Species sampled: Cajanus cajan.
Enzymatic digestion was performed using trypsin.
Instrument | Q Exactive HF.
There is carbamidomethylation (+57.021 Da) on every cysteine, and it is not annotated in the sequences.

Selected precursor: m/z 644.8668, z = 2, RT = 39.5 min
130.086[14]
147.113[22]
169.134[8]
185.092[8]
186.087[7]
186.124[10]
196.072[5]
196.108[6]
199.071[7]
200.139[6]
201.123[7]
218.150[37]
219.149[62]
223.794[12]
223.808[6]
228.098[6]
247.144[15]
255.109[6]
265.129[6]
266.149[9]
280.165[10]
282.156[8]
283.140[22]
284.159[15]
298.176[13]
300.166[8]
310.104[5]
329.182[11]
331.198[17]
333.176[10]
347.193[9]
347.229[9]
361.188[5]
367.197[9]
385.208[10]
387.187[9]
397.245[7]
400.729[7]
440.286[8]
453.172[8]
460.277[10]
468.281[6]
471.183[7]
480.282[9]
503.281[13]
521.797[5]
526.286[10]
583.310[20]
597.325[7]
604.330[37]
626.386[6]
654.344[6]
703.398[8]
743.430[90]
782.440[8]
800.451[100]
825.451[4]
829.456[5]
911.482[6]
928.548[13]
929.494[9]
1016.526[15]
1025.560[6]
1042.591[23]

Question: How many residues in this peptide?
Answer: A total of 12 residues.

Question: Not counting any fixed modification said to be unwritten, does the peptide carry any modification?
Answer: No modifications to list.

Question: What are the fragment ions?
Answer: y1 at 147.113, y2 at 218.150, y3 at 347.193, y4 at 460.277, y7 at 743.430, y9 at 928.548, y10 at 1042.591, y10++ at 521.797, b2 at 247.144, b3 at 361.188, b8 at 829.456, y1-NH3 at 130.086, y2-H2O at 200.139, y2-NH3 at 201.123, y3-H2O at 329.182, y10-NH3 at 1025.560, a2 at 219.149, internal PSV-H2O at 266.149, internal PSV at 284.159, internal NGK at 300.166, internal PSVI at 397.245, internal PSVIE at 526.286, internal PSVIEA at 597.325

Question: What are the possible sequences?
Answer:
1. FVNGKPSVIEAK [95%]

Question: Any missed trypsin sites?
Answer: No, none.